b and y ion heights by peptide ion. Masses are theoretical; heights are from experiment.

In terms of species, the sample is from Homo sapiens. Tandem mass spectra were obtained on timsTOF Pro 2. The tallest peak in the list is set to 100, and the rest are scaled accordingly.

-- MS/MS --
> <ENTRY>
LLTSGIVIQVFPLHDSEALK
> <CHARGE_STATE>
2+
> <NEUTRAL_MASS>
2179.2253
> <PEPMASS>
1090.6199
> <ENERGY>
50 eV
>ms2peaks
460.277|16 = y4
472.277|100 = b5
547.309|50 = y5
585.361|44 = b6
662.336|77 = y6
684.429|16 = b7
797.513|77 = b8
799.394|53 = y7
925.572|16 = b9
1009.531|61 = y9
1024.640|16 = b10
1156.600|39 = y10
1171.708|68 = b11
1255.668|37 = y11
1383.727|68 = y12
1496.811|16 = y13
1595.879|40 = y14

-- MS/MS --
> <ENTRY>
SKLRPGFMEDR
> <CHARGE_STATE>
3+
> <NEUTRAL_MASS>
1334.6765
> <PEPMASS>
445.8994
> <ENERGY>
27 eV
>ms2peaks
290.146|18 = y2
393.735|16 = b7^2+
419.188|20 = y3
426.189|16 = y7^2+
485.319|14 = b4
504.240|14 = y8^2+
550.229|40 = y4
560.782|100 = y9^2+
624.830|18 = y10^2+
697.297|20 = y5
754.319|22 = y6
786.462|7 = b7
851.372|15 = y7
917.503|3 = b8

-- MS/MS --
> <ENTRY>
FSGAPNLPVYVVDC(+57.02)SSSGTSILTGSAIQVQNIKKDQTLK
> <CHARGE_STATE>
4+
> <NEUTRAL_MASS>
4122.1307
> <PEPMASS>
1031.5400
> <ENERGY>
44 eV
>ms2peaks
292.129|78 = b3
363.166|29 = b4
574.262|65 = b6
604.330|32 = y5
687.346|70 = b7
813.981|58 = y14^2+
860.520|13 = y7
883.467|61 = b9
886.007|13 = y16^2+
936.531|13 = y17^2+
993.073|100 = y18^2+
1046.531|32 = b10
1049.615|13 = y19^2+
1093.131|32 = y20^2+
1143.655|35 = y21^2+
1145.599|30 = b11
1172.166|75 = y22^2+
1215.682|55 = y23^2+
1215.706|47 = y10
1244.667|14 = b12
1259.198|79 = y24^2+
1302.714|57 = y25^2+
1314.774|30 = y11
1359.694|64 = b13
1382.729|26 = y26^2+
1440.243|13 = y27^2+
1489.777|51 = y28^2+

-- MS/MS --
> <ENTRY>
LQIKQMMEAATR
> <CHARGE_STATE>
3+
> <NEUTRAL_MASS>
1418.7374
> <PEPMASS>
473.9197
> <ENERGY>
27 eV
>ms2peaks
347.204|100 = y3
418.241|30 = y4
547.283|87 = y5
611.388|21 = b5
678.324|60 = y6
742.428|49 = b6
937.423|53 = y8

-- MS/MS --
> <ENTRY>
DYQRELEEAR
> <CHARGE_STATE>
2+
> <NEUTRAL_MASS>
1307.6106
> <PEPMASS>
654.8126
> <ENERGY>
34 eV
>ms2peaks
246.156|98 = y2
375.199|56 = y3
504.241|47 = y4
563.257|23 = b4
617.325|23 = y5
692.300|51 = b5
746.368|28 = y6
805.384|100 = b6
934.427|23 = b7
1063.469|26 = b8

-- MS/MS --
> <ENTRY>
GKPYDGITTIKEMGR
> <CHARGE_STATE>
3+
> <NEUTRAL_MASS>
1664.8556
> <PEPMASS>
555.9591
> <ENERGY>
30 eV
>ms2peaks
310.663|65 = y5^2+
363.181|31 = y3
417.729|66 = y7^2+
468.253|29 = y8^2+
492.223|46 = y4
524.795|60 = y9^2+
553.305|51 = y10^2+
610.819|71 = y11^2+
620.318|84 = y5
692.350|14 = y12^2+
731.372|56 = b7
733.403|27 = y6
740.877|100 = y13^2+
834.450|14 = y7
933.468|62 = b9
935.498|55 = y8
1048.582|62 = y9
1105.603|39 = y10
1220.630|31 = y11
1383.694|27 = y12

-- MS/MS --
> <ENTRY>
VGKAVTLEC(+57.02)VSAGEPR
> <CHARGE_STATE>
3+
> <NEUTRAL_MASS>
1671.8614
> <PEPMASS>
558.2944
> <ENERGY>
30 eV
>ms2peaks
272.172|100 = y2
455.298|16 = b5
458.236|79 = y4
529.273|46 = y5
529.289|17 = b10^2+
556.345|84 = b6
572.805|63 = b11^2+
616.305|86 = y6
636.834|17 = b13^2+
669.429|75 = b7
715.373|51 = y7
798.472|32 = b8
875.404|63 = y8
958.503|35 = b9

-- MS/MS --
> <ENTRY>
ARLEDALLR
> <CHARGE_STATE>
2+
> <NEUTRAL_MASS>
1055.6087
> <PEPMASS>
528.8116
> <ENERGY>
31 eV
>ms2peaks
288.203|16 = y2
341.230|30 = b3
470.272|7 = b4
472.324|100 = y4
585.299|58 = b5
587.351|36 = y5
656.336|13 = b6
716.394|15 = y6
769.420|6 = b7
829.478|46 = y7
882.504|22 = b8

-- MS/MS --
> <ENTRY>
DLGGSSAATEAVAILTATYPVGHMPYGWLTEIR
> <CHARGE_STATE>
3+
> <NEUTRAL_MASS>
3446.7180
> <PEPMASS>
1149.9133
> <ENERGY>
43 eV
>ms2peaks
343.161|53 = b4
430.193|59 = b5
588.262|86 = b7
659.299|83 = b8
760.347|85 = b9
889.390|39 = b10
960.427|69 = b11
1103.062|37 = y19^2+
1130.532|90 = b13
1134.594|47 = y9
1157.573|75 = b24^2+
1195.122|100 = y21^2+
1243.616|19 = b14
1244.656|19 = y22^2+
1280.175|71 = y23^2+
1344.696|36 = y24^2+
1356.701|17 = b15
1395.220|42 = y25^2+
1430.739|19 = y26^2+
1509.773|61 = y28^2+

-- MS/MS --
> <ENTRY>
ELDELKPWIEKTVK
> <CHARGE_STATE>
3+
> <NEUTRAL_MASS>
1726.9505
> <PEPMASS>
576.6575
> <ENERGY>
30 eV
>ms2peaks
475.324|49 = y4
500.795|81 = y8^2+
564.842|100 = y9^2+
604.366|15 = y5
717.451|76 = y6
791.430|63 = b13^2+
903.530|40 = y7
1000.583|40 = y8
1253.641|31 = b10

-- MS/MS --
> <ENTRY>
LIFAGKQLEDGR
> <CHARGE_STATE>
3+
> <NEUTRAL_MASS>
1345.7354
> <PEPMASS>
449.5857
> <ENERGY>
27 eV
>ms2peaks
232.140|96 = y2
347.167|46 = y3
476.210|74 = y4
589.294|66 = y5
717.353|100 = y6
902.469|84 = y8

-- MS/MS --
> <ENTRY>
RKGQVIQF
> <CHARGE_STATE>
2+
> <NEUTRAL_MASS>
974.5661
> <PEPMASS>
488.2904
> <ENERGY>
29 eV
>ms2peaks
285.203|30 = b2
342.225|20 = b3
470.283|43 = b4
569.352|100 = b5
682.436|57 = b6
810.494|19 = b7

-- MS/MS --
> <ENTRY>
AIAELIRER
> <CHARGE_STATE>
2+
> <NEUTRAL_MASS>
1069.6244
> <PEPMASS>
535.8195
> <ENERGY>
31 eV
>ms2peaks
185.128|100 = b2
256.166|98 = b3
385.208|81 = b4
460.263|84 = y3
498.292|34 = b5
573.347|74 = y4
686.431|39 = y5
815.473|60 = y6
886.510|95 = y7
896.520|58 = b8

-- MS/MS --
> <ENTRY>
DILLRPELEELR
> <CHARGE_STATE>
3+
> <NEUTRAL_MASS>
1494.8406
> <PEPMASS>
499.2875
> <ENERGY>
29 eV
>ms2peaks
288.203|40 = y2
417.246|22 = y3
443.237|5 = y7^2+
521.288|15 = y8^2+
546.288|10 = y4
577.830|21 = y9^2+
611.388|12 = b5
634.372|100 = y10^2+
659.372|9 = y5
788.415|30 = y6
885.468|4 = y7